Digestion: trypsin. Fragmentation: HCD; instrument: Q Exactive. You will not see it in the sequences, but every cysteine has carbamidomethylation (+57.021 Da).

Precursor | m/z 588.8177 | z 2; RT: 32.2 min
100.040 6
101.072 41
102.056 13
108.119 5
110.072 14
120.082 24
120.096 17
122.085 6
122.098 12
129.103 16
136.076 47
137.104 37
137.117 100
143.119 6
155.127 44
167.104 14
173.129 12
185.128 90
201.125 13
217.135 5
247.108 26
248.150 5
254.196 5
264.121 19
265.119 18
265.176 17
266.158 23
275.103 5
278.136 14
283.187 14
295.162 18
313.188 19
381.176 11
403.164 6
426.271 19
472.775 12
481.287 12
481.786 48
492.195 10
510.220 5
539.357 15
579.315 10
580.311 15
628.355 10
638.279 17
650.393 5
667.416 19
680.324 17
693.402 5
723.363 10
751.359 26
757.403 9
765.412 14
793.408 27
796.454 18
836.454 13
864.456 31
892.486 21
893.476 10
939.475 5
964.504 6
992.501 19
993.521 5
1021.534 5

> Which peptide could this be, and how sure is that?
1) LAQK[Label:13C(6)15N(2)]YDHQR[Label:13C(6)15N(4)] 90%

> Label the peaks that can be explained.
101.072 -> imm Q, 110.072 -> imm H, 136.076 -> imm Y, 185.128 -> b2, 313.188 -> b3, 580.311 -> prec-NH3^2, 836.454 -> a7, 864.456 -> b7, 964.504 -> a8, 992.501 -> b8

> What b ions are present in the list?
b2, b3, b7 and b8.

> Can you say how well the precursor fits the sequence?
Using the theoretical m/z of 588.8156, one obtains an error of +3.6 ppm.